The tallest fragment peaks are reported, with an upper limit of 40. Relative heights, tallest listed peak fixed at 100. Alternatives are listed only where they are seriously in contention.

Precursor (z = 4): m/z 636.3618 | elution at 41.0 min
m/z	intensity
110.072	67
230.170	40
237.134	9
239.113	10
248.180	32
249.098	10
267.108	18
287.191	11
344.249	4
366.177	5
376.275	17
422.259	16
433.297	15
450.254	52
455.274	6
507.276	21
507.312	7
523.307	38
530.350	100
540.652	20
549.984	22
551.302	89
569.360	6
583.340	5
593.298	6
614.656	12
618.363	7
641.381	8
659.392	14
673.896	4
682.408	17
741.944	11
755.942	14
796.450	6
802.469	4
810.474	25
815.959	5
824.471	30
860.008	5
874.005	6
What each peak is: 376.275 [y1] | 433.297 [y2] | 530.350 [y3] | 659.392 [y4] | 796.450 [y5] | 569.360 [b6++] | 682.408 [b8++] | 455.274 [b8+++] | 755.942 [b9++] | 824.471 [b10++] | 549.984 [b10+++] | 874.005 [b11++] | 641.381 [y4-H2O] | 673.896 [b8-NH3++] | 815.959 [b10-NH3++] | 237.134 [int. HV] | 239.113 [int. HE-CO] | 249.098 [int. HE-H2O] | 267.108 [int. HE] | 366.177 [int. VHE] | 110.072 [Imm-H] | 230.170 [cleaved tag]
Ranked matches:
1. [+229.1629]-RAPEPK[+229.1629]PEFHVHEPGK[+229.1629] (secure, 99%)
Chemical formula: C108[13C]12H187N28[15N]3O29
Monoisotopic mass: 2541.4425 Da
Precursor error: -9.6 ppm
Cleavages seen: 9 of 15
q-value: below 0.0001
Protein match: Titin (TTN, A0A5F5PKC5)
Location: 1800-1815
Taxon: Equus caballus
Precursor neutral mass: 2541.418 Da
Residues whose order the peaks leave open: R1-K6, P7-E8

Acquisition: Species sampled: Equus caballus. The study asks which muscle proteins and pathways underlie susceptibility to recurrent exertional rhabdomyolysis in Thoroughbred racehorses. Gluteus medius biopsies from race-trained mares taken after exercise were compared between healthy controls and RER-susceptible horses (between episodes) by TMT-labelled quantitative proteomics; dantrolene-treated susceptible horses were studied by RNA-seq. The single deposited run is a merged TMT11 multiplex containing all samples. The sample: strain: Thoroughbred; material: gluteus medius muscle; mixed groups: 5 RER-susceptible and 5 control horses in one TMT11 multiplex. Digestion of the proteins employed trypsin. Data were collected on Q Exactive HF.